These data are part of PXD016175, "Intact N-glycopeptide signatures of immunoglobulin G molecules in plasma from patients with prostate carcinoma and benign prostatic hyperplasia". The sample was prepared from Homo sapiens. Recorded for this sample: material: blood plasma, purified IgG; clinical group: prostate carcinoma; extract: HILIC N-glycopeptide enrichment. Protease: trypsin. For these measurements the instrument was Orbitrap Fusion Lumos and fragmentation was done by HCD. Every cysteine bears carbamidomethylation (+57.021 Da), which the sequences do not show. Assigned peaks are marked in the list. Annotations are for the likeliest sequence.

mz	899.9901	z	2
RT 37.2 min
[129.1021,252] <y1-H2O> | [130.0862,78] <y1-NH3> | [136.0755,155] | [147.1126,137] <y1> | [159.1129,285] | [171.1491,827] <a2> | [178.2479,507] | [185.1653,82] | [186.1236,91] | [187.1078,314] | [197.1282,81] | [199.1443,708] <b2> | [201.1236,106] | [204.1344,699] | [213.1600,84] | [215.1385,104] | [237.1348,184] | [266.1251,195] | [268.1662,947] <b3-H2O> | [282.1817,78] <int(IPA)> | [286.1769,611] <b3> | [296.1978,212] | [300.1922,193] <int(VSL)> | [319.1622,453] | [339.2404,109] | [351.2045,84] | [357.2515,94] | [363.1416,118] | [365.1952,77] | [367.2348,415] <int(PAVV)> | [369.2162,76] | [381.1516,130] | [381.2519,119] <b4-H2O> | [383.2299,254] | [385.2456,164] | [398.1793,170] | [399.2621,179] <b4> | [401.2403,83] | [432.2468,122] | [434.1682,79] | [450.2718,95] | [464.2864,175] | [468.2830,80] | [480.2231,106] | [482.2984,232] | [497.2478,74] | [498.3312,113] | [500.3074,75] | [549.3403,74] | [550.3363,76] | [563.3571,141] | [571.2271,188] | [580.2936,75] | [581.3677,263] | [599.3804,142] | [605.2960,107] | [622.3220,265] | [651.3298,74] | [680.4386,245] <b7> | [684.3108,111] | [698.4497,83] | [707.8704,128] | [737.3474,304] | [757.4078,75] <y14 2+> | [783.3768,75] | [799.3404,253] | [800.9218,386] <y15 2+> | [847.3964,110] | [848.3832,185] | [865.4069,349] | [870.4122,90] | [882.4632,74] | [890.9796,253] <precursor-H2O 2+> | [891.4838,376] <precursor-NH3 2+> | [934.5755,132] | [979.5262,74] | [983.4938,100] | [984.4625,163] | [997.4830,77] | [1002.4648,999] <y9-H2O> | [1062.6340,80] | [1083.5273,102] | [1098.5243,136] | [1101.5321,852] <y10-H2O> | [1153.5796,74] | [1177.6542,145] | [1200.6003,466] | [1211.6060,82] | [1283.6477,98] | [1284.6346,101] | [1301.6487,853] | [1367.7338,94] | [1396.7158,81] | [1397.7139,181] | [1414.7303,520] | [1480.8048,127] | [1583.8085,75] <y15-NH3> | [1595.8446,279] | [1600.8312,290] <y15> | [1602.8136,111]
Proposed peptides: {"VVSLIPAVVSGNCQDLK": "highly likely"}
Modifications: only the fixed ones; Molecular formula: C78H135N21O25S; Calculated mass: 1797.9659 Da; Explained intensity: 38%; Protein match: Isoform 2 of Nuclear envelope phosphatase-regulatory subunit 1 (CNEP1R1, Q8N9A8-2); Protein positions: 12-28; Species: Homo sapiens